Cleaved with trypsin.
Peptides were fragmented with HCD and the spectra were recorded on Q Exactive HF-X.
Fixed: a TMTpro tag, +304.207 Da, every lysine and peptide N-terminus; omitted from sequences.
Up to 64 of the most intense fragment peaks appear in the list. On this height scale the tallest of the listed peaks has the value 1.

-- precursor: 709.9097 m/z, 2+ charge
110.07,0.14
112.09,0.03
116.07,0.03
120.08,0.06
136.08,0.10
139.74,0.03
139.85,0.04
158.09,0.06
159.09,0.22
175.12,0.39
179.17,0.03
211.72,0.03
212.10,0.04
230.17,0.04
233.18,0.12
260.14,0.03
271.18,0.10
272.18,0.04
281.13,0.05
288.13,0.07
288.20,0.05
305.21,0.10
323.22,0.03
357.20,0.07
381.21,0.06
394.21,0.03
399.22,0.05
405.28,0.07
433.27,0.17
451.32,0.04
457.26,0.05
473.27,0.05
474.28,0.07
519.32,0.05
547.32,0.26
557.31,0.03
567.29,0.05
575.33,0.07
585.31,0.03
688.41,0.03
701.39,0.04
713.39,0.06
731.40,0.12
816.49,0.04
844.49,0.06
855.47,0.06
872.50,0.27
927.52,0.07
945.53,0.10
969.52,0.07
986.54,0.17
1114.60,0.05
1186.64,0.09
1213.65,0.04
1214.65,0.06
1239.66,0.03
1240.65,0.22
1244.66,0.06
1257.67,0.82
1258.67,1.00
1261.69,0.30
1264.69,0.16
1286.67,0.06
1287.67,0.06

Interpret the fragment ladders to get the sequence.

A neutral mass of 1417.805 Da follows from the precursor at m/z 709.9097 with charge 2+.

y series, C-terminal end first, starting from the mass of water plus a proton (19.018):
y1 175.12: +156.10 = R
y2 288.20: +113.08 = L/I
y3 474.28: +186.08 = W
y4 575.33: +101.05 = T
y5 688.41: +113.08 = L/I
y7 872.50: +184.09 = tentatively P + S, order unknown
y8 986.54: +114.04 = N
What remains between the final y ion and the whole peptide (MH+)? 432.27 = Q with the terminal +304.21

b-ion series, N-terminus onward, starting at 1.007 (a proton):
b1 433.27: +432.26 = Q with the terminal +304.21
b2 547.32: +114.05 = N
b4 731.40: +184.08 = tentatively P + S, order unknown
b5 844.49: +113.09 = L/I
b6 945.53: +101.04 = T
From the final b ion to the full peptide (MH+, water subtracted): 455.27 = unidentified residues

From these steps alone: QN<184.08>LTWLR. Any L could be I.

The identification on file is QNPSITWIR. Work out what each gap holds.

184.08: PS, 184.085 by calculation
Peptide mass: 1417.800 Da (calculated).

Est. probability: 99%
Annotated peaks: {"y1": 175.12, "y2": 288.20, "y3": 474.28, "y4": 575.33, "y5": 688.41, "y7": 872.50, "y8": 986.54, "b1": 433.27, "b2": 547.32, "b4": 731.40, "b5": 844.49, "b6": 945.53, "y1-NH3": 158.09, "y2-NH3": 271.18, "y3-NH3": 457.26, "y7-NH3": 855.47, "y8-NH3": 969.52, "b4-H2O": 713.39, "b6-H2O": 927.52, "a1": 405.28, "a2": 519.32, "a5": 816.49, "p-NH3²⁺": 701.39, "internal-PSIT": 399.22, "internal-PSITW": 585.31, "imm(R-NH3)": 112.09, "imm(W)": 159.09, "whole tag": 305.21}